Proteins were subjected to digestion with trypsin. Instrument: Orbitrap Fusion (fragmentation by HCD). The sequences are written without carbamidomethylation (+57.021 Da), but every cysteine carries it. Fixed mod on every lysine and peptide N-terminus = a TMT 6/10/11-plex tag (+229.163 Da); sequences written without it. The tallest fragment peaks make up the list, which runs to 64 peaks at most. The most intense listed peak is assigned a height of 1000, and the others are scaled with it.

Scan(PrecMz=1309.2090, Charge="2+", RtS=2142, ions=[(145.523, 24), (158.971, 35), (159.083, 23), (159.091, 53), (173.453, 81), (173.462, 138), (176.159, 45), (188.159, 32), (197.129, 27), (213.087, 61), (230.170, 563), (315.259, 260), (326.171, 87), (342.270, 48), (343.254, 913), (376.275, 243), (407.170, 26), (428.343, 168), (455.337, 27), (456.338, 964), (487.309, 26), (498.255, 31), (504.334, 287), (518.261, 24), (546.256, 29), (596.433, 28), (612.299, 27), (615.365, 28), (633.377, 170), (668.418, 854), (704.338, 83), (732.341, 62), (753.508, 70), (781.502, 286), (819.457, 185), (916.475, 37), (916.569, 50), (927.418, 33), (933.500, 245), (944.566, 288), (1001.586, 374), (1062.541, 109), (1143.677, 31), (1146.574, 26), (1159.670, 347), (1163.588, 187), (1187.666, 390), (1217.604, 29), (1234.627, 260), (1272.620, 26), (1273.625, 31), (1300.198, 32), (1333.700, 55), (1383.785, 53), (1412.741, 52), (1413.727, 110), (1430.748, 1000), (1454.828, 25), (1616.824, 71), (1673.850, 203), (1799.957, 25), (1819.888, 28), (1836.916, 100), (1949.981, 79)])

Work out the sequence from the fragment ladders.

The 2+ precursor at m/z 1309.2090 corresponds to a neutral mass of 2616.403 Da.

Reading from the C-terminal end, the y series starts at water plus a proton (19.018):
y1 376.275: +357.257 = K(+229.16)
y2 504.334: +128.059 = Q
y3 633.377: +129.043 = E
y4 819.457: +186.080 = W
y5 933.500: +114.043 = N
y6 1062.541: +129.041 = E
y7 1163.588: +101.047 = T
y8 1234.627: +71.039 = A
y9 1333.700: +99.073 = V
y10 1430.748: +97.048 = P
y11 1616.824: +186.076 = W
y12 1673.850: +57.026 = G
y13 1836.916: +163.066 = Y
y14 1949.981: +113.065 = L/I
Taking the last y ion from MH+ leaves 667.43 = a gap that this step does not resolve

b series (read from the N-terminus; start 1.007, a proton):
b1 343.254: +342.247 = L/I with the terminal +229.16
b2 456.338: +113.084 = L/I
b4 668.418: +212.080 = a gap that could be D + P
b5 781.502: +113.084 = L/I
b6 944.566: +163.064 = Y
b7 1001.586: +57.020 = G
b8 1187.666: +186.080 = W
b10 1383.785: +196.119 = a gap that could be P + V
b11 1454.828: +71.043 = A

Together the steps give LL[212.080]LYGWPVATENWEQK, with each open stretch written as its mass. Each L may be isoleucine.

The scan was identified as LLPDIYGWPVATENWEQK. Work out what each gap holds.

The gap of 212.080 is PD, calculated 212.080.
Whole peptide: calculated 2616.399 Da, measured 2616.403.

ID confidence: firm, 99%
Interpreted peaks:
159.09,immonium W
197.13,internal PV
213.09,internal PD
230.17,whole tag
315.26,a1
326.17,internal LPD
343.25,b1
376.28,y1
407.17,internal YGW
428.34,a2
456.34,b2
487.31,y2-NH3
498.26,internal PVATE
504.33,y2
546.26,internal PDIYG
612.30,internal PVATEN
615.37,y3-H2O
633.38,y3
668.42,b4
753.51,a5
781.50,b5
819.46,y4
916.48,y5-NH3
916.57,a6
933.50,y5
944.57,b6
1001.59,b7
1062.54,y6
1159.67,a8
1163.59,y7
1187.67,b8
1217.60,y8-NH3
1234.63,y8
1300.20,parent-H2O 2+
1333.70,y9
1383.79,b10
1412.74,y10-H2O
1413.73,y10-NH3
1430.75,y10
1454.83,b11
1616.82,y11
1673.85,y12
1819.89,y13-NH3
1836.92,y13
1949.98,y14